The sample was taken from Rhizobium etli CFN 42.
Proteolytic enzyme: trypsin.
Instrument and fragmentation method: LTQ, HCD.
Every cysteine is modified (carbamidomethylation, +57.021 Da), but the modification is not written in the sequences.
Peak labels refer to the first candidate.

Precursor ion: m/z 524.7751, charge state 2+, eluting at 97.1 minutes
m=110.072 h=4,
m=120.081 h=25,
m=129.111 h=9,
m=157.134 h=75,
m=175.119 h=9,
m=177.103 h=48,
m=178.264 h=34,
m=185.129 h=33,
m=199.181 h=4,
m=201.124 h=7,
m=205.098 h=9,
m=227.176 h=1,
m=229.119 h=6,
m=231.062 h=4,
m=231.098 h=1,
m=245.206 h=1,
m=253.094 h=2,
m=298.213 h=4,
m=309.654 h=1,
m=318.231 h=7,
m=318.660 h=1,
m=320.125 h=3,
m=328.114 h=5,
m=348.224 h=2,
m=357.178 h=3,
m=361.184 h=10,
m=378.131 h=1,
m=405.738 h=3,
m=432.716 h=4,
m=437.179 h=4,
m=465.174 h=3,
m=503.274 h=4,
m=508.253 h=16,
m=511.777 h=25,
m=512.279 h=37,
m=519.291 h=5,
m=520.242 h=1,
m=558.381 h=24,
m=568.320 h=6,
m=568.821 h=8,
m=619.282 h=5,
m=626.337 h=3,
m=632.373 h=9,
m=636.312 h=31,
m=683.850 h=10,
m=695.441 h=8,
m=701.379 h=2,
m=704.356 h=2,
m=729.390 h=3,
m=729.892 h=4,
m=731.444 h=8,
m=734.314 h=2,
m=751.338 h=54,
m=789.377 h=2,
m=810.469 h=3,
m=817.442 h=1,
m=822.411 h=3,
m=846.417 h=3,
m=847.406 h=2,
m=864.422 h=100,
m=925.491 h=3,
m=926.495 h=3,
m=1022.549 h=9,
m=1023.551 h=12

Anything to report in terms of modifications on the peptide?
No modification to report.

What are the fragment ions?
* 175.119 = y1 +R
* 361.184 = y3 +GE
* 508.253 = y4 +F
* 636.312 = y5 +Q
* 318.660 = y5^2
* 751.338 = y6 +D
* 864.422 = y7 +L
* 432.716 = y7^2
* 185.129 = b2 +AI
* 298.213 = b3 +L
* 619.282 = y5-NH3
* 309.654 = y5-H2O^2
* 734.314 = y6-NH3
* 846.417 = y7-H2O
* 157.134 = a2
* 177.103 = int FG-CO
* 199.181 = int IL-CO
* 201.124 = int LD-CO
* 205.098 = int FG
* 227.176 = int IL
* 229.119 = int LD
* 357.178 = int LDQ
* 120.081 = imm. F

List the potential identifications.
AILDQFGER, probability 0.99